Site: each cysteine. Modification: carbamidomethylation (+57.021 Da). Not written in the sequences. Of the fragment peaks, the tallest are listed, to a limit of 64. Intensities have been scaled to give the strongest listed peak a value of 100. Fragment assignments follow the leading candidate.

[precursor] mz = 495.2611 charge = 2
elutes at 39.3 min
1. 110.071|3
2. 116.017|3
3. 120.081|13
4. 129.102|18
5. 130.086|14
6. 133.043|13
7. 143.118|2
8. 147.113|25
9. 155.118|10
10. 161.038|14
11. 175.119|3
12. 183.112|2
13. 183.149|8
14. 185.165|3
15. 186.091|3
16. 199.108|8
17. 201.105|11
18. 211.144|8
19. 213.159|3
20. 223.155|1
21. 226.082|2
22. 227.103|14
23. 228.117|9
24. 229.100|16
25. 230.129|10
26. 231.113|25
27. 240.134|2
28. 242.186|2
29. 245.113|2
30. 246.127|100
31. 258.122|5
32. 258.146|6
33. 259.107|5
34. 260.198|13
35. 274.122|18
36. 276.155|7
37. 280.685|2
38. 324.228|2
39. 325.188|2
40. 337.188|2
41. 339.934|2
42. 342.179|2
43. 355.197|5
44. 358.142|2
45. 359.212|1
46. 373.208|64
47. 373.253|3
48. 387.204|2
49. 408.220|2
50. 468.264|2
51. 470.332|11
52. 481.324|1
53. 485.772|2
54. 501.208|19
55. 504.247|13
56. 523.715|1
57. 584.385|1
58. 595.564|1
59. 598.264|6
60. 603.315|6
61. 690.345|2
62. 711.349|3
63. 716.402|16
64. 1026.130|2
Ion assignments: 147.113: y1 +K | 276.155: y2 +E | 373.208: y3 +P | 504.247: y4 +M | 603.315: y5 +V | 716.402: y6 +I | 274.122: b2 +CI | 387.204: b3 +I | 129.102: y1-18 | 130.086: y1-17 | 258.146: y2-18 | 355.197: y3-18 | 468.264: b4-18 | 133.043: a1 | 246.127: a2 | 359.212: a3 | 185.165: int. IV-28 | 199.108: int. PE-28 | 201.105: int. MP-28 | 213.159: int. IV | 227.103: int. PE | 229.100: int. MP | 358.142: int. MPE
Matches:
1) CIIVMPEK	secure, 99%
Theoretical neutral mass: 988.5086 Da | Precursor mass error: -0.9 ppm | Backbone bonds with an ion: 6 of 7 | Protein: Cystathionine beta-synthase (CBS, P35520) | Precursor neutral mass: 988.508 Da | Residues the ladder does not order: C1-I2

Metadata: The sample derives from Homo sapiens. Cells lysed in HEPES/Triton buffer, anti-FLAG M2 agarose immunoprecipitation, SDS elution, short SDS-PAGE run, in-gel trypsin digestion, nanoLC-MS/MS on Q Exactive. Sample conditions: strain: HEK293T; material: cells; genotype: control shRNA; extract: anti-FLAG immunoprecipitation. The digest was prepared with trypsin. Fragmentation by HCD; spectra measured on Q Exactive.